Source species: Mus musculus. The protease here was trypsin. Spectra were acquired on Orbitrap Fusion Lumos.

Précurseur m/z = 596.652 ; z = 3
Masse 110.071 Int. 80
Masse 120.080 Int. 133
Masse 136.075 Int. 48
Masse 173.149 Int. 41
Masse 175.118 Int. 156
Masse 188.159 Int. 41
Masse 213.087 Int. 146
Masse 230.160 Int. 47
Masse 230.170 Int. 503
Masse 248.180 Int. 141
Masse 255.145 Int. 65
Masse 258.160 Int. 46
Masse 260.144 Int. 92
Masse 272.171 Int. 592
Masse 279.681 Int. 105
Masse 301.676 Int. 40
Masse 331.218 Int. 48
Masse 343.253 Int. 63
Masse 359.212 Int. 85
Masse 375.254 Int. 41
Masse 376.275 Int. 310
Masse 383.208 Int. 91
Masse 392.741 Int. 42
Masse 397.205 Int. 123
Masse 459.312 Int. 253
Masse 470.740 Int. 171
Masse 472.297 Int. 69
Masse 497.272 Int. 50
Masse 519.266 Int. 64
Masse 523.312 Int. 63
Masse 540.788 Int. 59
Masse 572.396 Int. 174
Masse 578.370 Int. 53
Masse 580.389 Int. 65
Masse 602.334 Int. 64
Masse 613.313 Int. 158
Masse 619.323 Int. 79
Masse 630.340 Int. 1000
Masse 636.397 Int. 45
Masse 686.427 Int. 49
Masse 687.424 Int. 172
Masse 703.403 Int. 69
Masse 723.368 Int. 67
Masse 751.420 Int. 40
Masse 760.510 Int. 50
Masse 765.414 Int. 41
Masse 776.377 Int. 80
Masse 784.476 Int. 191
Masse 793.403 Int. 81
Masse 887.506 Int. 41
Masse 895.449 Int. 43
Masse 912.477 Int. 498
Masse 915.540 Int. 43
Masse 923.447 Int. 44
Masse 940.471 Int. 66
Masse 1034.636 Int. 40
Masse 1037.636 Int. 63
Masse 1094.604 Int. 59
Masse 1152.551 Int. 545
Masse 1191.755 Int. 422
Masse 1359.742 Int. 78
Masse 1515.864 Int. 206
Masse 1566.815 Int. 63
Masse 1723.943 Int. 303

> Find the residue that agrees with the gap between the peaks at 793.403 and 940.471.
Here the gap is 147.068, a match for phenylalanine (F) with its residue mass of 147.068.

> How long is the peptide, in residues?
A total of 10 residues.

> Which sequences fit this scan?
{"(+229.16)-REDYFPDLM(+15.99)K(+229.16)": "very high"}

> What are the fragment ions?
imm. F	120.08
imm. Y	136.08
tag ion	230.17
b2++	258.16
y1	376.28
b4++	397.21
y2-CH4SO	459.31
b5++	470.74
b6++	519.27
y2	523.31
y3-CH4SO	572.40
b3-NH3	613.31
b3	630.34
y3	636.40
y4-CH4SO	687.42
y4	751.42
b4-NH3	776.38
y5-CH4SO	784.48
b4	793.40
a5	912.48
b5-NH3	923.45
b5	940.47
y7-CH4SO	1094.60
b7	1152.55

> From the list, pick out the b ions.
b2, b3, b4, b5, b6 and b7.

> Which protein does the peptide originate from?
Actin-histidine N-methyltransferase (Setd3, Q91WC0), residues 75 to 84.